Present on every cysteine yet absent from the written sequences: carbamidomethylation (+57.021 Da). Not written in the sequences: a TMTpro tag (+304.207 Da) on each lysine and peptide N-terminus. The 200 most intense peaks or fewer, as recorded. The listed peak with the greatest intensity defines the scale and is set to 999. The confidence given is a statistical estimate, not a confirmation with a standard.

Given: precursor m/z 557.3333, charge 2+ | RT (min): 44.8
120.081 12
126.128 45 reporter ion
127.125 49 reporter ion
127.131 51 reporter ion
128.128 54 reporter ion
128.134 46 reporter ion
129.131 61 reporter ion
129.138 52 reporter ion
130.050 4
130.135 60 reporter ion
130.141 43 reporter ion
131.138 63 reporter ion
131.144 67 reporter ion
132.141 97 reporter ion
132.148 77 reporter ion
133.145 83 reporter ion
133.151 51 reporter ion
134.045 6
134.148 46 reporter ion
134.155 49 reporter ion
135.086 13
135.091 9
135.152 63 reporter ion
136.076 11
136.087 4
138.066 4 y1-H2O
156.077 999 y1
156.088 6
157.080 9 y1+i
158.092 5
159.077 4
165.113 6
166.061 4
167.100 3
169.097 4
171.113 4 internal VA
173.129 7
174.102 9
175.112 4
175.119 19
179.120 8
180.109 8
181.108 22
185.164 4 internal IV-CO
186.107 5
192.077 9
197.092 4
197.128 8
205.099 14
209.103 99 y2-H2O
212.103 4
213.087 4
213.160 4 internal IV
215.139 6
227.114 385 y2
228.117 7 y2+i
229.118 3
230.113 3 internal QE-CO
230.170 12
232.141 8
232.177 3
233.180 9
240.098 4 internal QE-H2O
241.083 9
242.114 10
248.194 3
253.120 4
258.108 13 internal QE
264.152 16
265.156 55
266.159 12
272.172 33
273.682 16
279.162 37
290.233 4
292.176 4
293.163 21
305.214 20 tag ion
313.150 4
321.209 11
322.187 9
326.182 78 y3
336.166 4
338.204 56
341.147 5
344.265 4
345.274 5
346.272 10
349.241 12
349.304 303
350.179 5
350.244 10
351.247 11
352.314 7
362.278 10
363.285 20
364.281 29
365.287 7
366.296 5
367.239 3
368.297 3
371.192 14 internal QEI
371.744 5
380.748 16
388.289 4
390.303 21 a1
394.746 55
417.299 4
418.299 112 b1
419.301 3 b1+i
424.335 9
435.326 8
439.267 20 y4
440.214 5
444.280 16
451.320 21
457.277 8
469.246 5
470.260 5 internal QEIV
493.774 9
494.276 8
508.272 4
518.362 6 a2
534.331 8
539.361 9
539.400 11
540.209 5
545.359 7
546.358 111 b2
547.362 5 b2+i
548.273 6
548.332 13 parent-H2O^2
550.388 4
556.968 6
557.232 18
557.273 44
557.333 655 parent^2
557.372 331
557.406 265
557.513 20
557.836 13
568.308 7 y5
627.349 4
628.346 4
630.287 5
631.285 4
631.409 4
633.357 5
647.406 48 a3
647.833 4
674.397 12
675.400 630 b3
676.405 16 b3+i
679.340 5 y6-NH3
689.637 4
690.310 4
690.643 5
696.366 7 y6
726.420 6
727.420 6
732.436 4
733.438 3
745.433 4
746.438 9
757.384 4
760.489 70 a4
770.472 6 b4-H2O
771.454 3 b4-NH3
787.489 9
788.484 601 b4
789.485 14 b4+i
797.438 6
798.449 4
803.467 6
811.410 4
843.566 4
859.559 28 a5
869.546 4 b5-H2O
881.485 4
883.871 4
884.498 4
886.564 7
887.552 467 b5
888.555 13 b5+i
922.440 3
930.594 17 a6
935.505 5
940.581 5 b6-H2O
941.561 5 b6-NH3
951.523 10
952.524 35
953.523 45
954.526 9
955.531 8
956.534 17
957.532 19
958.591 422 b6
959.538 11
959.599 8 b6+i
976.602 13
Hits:
* LQEIVAH, near certain
Calculated mass: 1112.6514 Da; Error: +0.5 ppm; Matched intensity: 73%; Backbone bonds with an ion: 6 of 6; Protein: Katanin p80 WD40 repeat-containing subunit B1 (Katnb1, Q8BG40); Position in protein: 13-19; Neutral mass: 1112.652 Da; Cleavage: one end was not made by the enzyme; Stretches of unproven order: none

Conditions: Taxon: Mus musculus. The sample: extract: streptavidin-enriched biotinylated proteins; fraction: fraction 4. Digestion of the proteins employed trypsin. Note that fragmentation was by HCD.